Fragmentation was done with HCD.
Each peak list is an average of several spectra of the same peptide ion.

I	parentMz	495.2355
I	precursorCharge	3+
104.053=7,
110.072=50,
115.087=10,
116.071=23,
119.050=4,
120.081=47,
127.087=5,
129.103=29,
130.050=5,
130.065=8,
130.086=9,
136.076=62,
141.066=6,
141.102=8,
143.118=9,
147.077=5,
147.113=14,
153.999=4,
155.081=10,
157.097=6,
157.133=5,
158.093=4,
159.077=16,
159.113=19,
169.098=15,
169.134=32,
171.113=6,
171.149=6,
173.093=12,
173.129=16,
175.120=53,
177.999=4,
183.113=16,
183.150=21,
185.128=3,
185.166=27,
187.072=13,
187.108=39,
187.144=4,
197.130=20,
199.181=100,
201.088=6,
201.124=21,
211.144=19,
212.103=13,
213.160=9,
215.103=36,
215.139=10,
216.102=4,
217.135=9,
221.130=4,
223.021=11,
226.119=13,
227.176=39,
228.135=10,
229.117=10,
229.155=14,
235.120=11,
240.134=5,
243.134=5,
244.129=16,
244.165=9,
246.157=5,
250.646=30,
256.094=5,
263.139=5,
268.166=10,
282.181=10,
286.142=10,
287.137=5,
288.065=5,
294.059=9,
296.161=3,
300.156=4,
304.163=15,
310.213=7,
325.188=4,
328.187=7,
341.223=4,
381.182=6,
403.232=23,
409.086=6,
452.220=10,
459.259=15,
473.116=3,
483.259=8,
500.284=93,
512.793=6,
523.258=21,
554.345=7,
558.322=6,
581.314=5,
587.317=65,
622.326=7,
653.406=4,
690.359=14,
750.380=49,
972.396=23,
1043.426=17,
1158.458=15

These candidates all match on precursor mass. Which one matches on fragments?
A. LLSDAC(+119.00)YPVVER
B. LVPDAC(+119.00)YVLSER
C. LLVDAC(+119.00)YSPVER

Candidate C: LLVDAC(+119.00)YSPVER. Ion matches (b and y): 5 for A, 4 for B and 11 for C.

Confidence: confident, 99%
Peak identities: 199.181 a2; 500.284 y4; 587.317 y5; 136.076 immonium Y; 175.120 y1; 750.380 y6; 227.176 b2; 250.646 y4²⁺; 403.232 y3; 972.396 y7; 1043.426 y8; 304.163 y2; 1158.458 y9; 286.142 VDA internal; 483.259 y4-NH3; 328.187 LVD internal; 409.086 DAC(+119.00) internal; 287.137 y2-NH3; 158.093 y1-NH3; 473.116 C(+119.00)YS internal